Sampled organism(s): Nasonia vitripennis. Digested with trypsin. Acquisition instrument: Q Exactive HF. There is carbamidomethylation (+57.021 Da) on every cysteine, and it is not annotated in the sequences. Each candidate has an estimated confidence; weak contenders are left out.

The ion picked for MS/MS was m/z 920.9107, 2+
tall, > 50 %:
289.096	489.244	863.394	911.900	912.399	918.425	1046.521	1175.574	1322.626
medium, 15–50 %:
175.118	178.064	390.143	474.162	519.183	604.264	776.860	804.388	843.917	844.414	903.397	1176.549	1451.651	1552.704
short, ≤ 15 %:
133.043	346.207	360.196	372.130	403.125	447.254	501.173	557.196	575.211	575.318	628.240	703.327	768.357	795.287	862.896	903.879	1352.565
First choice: CQTEFEKNTVDENAR (secure, 99%)
Chemical formula: C74H117N23O30S; Calculated monoisotopic mass: 1839.8057 Da; Bonds covered: 12 of 14; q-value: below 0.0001; Protein's organism: Nasonia vitripennis; Measured neutral mass: 1839.807 Da; Residues the ladder does not order: C1-Q2, N13-A14
Marked peaks:
| m/z | ion |
|---|---|
| 133.04 | a1 |
| 175.12 | y1 |
| 289.10 | b2 |
| 360.20 | y3 |
| 372.13 | b3-H2O |
| 390.14 | b3 |
| 489.24 | y4 |
| 501.17 | b4-H2O |
| 519.18 | b4 |
| 604.26 | y5 |
| 703.33 | y6 |
| 768.36 | y13-NH3^2 |
| 776.86 | y13^2 |
| 795.29 | b6 |
| 804.39 | y7 |
| 911.90 | precursor-H2O^2 |
| 912.40 | precursor-NH3^2 |
| 918.43 | y8 |
| 1046.52 | y9 |
| 1175.57 | y10 |
| 1322.63 | y11 |
| 1352.57 | b11 |
| 1451.65 | y12 |
| 1552.70 | y13 |